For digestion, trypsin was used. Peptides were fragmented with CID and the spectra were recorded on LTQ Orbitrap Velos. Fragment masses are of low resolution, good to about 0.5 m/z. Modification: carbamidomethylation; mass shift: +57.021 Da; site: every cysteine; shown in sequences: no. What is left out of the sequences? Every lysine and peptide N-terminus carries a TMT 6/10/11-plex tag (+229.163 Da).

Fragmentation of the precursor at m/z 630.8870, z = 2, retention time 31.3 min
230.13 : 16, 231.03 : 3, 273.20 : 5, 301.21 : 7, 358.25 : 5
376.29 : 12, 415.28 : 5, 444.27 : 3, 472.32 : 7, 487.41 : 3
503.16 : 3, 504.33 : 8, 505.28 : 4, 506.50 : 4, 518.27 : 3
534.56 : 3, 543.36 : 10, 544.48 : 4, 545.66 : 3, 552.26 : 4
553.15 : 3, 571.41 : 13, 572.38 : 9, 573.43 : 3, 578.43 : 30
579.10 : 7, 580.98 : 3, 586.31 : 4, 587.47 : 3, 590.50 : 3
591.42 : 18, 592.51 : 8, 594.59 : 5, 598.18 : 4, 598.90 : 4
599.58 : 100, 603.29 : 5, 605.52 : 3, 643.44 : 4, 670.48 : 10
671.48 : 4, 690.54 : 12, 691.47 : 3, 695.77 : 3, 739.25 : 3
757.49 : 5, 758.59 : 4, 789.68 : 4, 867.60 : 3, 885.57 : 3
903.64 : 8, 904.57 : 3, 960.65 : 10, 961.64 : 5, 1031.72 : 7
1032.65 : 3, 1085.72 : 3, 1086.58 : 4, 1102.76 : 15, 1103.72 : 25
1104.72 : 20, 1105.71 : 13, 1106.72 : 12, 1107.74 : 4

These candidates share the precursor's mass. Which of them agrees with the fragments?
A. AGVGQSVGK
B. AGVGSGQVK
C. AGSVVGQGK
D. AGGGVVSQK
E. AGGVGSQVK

D

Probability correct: 0.99
Ions assigned:
273.20,a1
301.21,b1
358.25,b2
376.29,y1
415.28,b3
472.32,b4
487.41,y2-NH3
504.33,y2
543.36,a5
571.41,b5
591.42,y3
592.51,y3 iso1
670.48,b6
671.48,b6 iso1
690.54,y4
691.47,y4 iso1
757.49,b7
789.68,y5
867.60,b8-H2O
903.64,y7
904.57,y7 iso1
960.65,y8
961.64,y8 iso1